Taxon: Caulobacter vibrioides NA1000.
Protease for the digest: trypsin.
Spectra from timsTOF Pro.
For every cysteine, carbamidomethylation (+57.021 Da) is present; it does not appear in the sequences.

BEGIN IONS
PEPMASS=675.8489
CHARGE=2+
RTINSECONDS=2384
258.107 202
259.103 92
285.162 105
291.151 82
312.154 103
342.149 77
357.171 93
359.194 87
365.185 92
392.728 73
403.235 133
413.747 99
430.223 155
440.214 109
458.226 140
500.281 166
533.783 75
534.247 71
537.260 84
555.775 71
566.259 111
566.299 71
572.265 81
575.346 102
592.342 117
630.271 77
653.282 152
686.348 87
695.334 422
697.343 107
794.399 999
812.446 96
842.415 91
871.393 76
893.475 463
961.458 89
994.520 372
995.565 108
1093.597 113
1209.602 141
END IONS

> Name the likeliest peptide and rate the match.
GAEVTVVEYLDR
Estimated confidence: confident

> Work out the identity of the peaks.
258.11  b3
357.17  b4
403.24  y3
440.21  b5-H2O
458.23  b5
566.30  y4
695.33  y5
794.40  y6
893.48  y7
994.52  y8
1093.60  y9

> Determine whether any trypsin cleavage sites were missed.
The peptide contains none.

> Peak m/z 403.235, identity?
The m/z 403.235 peak is y3, meaning the last 3 residues (LDR), charge 1+.

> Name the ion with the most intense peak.
At m/z 794.399 the ion is y6, which denotes the last 6 residues (VEYLDR), charge 1+.

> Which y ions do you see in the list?
y3, y4, y5, y6, y7, y8 and y9.